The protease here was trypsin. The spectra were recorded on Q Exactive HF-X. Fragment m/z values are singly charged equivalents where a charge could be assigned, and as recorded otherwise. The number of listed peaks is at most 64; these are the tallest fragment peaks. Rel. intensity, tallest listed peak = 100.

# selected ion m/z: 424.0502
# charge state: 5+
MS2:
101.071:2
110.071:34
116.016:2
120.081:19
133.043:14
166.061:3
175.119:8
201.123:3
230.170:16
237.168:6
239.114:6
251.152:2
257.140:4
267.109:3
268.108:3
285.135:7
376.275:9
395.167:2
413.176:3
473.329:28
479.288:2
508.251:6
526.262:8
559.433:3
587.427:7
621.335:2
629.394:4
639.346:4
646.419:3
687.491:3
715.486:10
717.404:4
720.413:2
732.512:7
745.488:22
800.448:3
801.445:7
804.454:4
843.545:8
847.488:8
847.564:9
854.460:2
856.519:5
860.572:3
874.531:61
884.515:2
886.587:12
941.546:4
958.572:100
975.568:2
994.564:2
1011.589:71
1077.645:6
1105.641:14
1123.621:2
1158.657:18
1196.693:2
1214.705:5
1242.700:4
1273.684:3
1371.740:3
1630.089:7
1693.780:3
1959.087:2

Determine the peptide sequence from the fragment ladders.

The precursor at m/z 424.0502 with charge 5+ has a neutral mass of 2115.215 Da.

Reading from the C-terminal end, the y series starts at water plus a proton (19.018):
y1 175.119: +156.101 = R
y3 646.419: +471.300 = a gap that could be K(+229.16) + N
y4 745.488: +99.069 = V
y5 874.531: +129.043 = E
y6 1011.589: +137.058 = H
y7 1158.657: +147.068 = F
y8 1273.684: +115.027 = D
Between the last y ion and the whole peptide (MH+): 842.54 = an unresolved gap

For the b series, read from the N-terminus and start from a proton (1.007):
b1 587.427: +586.420 = K(+229.16) with the terminal +229.16
b2 715.486: +128.059 = Q
b3 843.545: +128.059 = Q
b4 958.572: +115.027 = D
b5 1105.641: +147.069 = F
b6 1242.700: +137.059 = H
b7 1371.740: +129.040 = E

So far the sequence reads (tmt)-K(tmt)QQDFHEV[gap 471.300]R, with masses in place of the unread parts.

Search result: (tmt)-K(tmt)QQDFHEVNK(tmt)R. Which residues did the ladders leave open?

NK(tmt) weighs 471.301, for the gap of 471.300.
Calculated mass 2115.216 Da; observed 2115.215 Da.

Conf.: 99%
Ion assignments: 101.071 -> imm. Q, 110.071 -> imm. H, 120.081 -> imm. F, 175.119 -> y1, 230.170 -> intact tag, 239.114 -> internal-HE-CO, 257.140 -> internal-FH-CO, 267.109 -> internal-HE, 285.135 -> internal-FH, 559.433 -> a1, 587.427 -> b1, 629.394 -> y3-NH3, 646.419 -> y3, 687.491 -> a2, 715.486 -> b2, 745.488 -> y4, 843.545 -> b3, 856.519 -> y5-H2O, 874.531 -> y5, 941.546 -> b4-NH3, 958.572 -> b4, 994.564 -> y6-NH3, 1011.589 -> y6, 1077.645 -> a5, 1105.641 -> b5, 1158.657 -> y7, 1214.705 -> a6, 1242.700 -> b6, 1273.684 -> y8, 1371.740 -> b7